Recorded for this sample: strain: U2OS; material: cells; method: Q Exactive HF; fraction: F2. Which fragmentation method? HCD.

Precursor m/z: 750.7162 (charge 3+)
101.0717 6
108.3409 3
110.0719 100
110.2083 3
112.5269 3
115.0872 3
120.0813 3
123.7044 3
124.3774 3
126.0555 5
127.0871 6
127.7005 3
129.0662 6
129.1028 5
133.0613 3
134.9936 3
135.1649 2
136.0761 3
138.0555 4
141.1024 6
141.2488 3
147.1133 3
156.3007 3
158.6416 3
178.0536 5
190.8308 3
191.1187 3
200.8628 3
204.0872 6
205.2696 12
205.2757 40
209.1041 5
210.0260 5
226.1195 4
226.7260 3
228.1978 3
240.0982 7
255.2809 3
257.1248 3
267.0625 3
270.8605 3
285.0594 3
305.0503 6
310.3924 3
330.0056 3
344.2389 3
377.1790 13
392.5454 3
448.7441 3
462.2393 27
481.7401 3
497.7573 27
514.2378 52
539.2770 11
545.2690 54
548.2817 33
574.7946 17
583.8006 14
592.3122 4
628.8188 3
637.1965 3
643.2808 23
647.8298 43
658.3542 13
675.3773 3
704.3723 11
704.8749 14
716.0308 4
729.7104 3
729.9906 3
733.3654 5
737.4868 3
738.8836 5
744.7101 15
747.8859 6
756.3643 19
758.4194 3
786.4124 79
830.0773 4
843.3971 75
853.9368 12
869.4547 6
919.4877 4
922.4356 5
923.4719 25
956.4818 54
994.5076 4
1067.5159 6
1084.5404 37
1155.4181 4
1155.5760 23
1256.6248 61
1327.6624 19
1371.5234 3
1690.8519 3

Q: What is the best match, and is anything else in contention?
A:
1) RVSSDLQHATAQLSLEHRDS (prob. 0.99)

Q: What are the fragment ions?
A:
m/z 377.18: y3
m/z 514.24: y4
m/z 643.28: y5
m/z 756.36: y6
m/z 843.40: y7
m/z 956.48: y8
m/z 1084.54: y9
m/z 1155.58: y10
m/z 1256.62: y11
m/z 628.82: y11^2+
m/z 1327.66: y12
m/z 545.27: b5
m/z 658.35: b6
m/z 786.41: b7
m/z 923.47: b8
m/z 462.24: b8^2+
m/z 994.51: b9
m/z 497.76: b9^2+
m/z 548.28: b10^2+
m/z 583.80: b11^2+
m/z 647.83: b12^2+
m/z 704.37: b13^2+
m/z 747.89: b14^2+
m/z 1067.52: y9-17
m/z 539.28: b10-18^2+
m/z 574.79: b11-18^2+
m/z 738.88: b14-18^2+
m/z 758.42: a7
m/z 744.71: parent-18^3+
m/z 209.10: int HA
m/z 101.07: imm Q
m/z 110.07: imm H
m/z 704.87: b13^2+ M+1